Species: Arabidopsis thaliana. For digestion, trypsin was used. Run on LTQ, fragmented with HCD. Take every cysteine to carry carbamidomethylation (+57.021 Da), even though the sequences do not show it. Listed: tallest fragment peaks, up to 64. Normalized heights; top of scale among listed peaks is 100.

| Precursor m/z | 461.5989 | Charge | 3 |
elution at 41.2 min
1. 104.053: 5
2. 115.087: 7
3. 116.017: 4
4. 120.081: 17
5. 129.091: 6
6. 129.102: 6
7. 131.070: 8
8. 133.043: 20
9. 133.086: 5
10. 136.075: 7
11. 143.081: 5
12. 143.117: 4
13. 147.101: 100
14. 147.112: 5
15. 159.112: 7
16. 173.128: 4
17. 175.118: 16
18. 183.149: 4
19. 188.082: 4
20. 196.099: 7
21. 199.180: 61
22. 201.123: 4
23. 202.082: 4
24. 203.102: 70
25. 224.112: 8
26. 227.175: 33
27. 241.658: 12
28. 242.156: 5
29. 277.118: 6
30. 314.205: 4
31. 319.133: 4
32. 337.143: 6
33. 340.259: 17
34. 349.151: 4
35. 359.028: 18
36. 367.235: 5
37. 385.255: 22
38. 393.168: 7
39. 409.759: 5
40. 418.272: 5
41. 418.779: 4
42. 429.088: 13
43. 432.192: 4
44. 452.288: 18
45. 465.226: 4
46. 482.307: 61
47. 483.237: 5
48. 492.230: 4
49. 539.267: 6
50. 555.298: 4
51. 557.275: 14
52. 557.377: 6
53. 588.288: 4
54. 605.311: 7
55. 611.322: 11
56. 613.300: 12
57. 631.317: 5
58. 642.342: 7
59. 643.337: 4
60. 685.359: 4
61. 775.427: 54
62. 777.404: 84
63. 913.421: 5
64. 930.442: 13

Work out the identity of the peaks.
imm. C(cam) 133.043, y1 175.118, a2 199.180, b2 227.175, y4 2+ 241.658, LIS internal 314.205, b3 340.259, y3 385.255, y4 482.307, y5 642.342, y8-NH3 913.421, y8 930.442

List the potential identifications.
LILISSNCPPLR, 0.99

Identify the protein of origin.
Large ribosomal subunit protein eL30z (RPL30A, Q9C8F7), residues 45 to 56 (other genes whose proteins hold it: 5).